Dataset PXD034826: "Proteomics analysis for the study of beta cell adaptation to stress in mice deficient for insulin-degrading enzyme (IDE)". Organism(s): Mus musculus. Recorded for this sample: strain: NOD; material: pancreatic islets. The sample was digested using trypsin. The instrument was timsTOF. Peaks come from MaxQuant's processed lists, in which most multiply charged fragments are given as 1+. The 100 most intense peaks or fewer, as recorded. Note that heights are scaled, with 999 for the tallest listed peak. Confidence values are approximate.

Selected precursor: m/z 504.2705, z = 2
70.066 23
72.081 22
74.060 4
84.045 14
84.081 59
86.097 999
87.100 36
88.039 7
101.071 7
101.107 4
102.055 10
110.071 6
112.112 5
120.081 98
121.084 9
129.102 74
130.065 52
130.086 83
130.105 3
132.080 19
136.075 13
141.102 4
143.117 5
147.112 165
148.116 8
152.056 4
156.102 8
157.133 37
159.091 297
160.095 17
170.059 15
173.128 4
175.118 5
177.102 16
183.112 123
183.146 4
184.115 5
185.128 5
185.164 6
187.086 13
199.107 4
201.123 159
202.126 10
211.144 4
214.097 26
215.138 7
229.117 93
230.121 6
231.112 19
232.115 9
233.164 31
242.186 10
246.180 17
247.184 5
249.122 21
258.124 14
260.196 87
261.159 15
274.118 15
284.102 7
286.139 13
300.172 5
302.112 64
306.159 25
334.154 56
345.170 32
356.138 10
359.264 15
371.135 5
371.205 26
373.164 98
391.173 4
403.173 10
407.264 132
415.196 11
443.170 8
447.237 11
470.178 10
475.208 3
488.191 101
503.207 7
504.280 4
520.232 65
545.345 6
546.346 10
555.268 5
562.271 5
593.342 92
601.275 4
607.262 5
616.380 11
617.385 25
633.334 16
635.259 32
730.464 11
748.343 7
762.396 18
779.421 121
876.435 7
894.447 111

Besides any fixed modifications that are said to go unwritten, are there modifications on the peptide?
Modifications to report: none.

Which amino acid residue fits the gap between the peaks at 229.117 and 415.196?
The gap amounts to 186.079; the matching residue is tryptophan (W) at residue mass 186.079.

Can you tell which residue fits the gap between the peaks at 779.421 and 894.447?
Here the gap is 115.026, a match for aspartate (D) with its residue mass of 115.027.

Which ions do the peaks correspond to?
147.112 y1, 260.196 y2, 407.264 y3, 593.342 y4, 779.421 y5, 894.447 y6, 229.117 b2, 415.196 b3, 601.275 b4, 748.343 b5, 129.102 y1-H2O, 130.086 y1-NH3, 242.186 y2-H2O, 762.396 y5-NH3, 876.435 y6-H2O, 201.123 a2, 233.164 internal FI-CO, 261.159 internal FI, 274.118 internal DW-CO, 302.112 internal DW, 306.159 internal WF-CO, 334.154 internal WF, 345.170 internal WW-CO, 373.164 internal WW, 447.237 internal WFI, 488.191 internal DWW, 520.232 internal WWF, 635.259 internal DWWF, 84.081 imm(K-NH3), 86.097 imm(L/I), 88.039 imm(D), 101.107 imm(K), 120.081 imm(F), 159.091 imm(W), 87.100 imm(L/I) isotope, 121.084 imm(F) isotope, 130.105 y1-H2O isotope, 148.116 y1 isotope, 160.095 imm(W) isotope, 202.126 a2 isotope, 230.121 b2 isotope

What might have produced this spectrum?
LDWWFIK (99%)

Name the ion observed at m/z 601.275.
The peak at m/z 601.275 is the ion b4, which here means the first 4 residues (LDWW), charge 1+.

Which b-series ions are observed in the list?
b2, b3, b4 and b5.

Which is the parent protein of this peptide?
Chymotrypsin-C (Ctrc, Q3SYP2), residues 189 to 195.